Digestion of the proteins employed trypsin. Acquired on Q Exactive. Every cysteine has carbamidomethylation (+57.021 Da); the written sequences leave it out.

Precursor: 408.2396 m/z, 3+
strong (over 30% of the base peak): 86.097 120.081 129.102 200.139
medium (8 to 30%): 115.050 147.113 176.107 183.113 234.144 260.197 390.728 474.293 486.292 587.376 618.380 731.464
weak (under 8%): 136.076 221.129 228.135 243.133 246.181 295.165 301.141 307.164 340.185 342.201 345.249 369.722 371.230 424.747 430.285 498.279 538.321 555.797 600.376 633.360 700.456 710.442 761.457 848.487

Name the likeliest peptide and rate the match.
FTDKLGLTLSK
How sure: confident
Alternatives: none

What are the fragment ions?
86.097 L/I immonium, 120.081 F immonium, 129.102 y1-H2O, 147.113 y1, 221.129 a2, 234.144 y2, 430.285 y8++, 538.321 y10++, 600.376 y6-H2O, 618.380 y6, 731.464 y7
Probable co-eluting peptide: GGDFSKFPELK (3+, m/z 408.88): 115.050 b2, 260.197 y2, 486.292 y4, 633.360 y5, 761.457 y6, 848.487 y7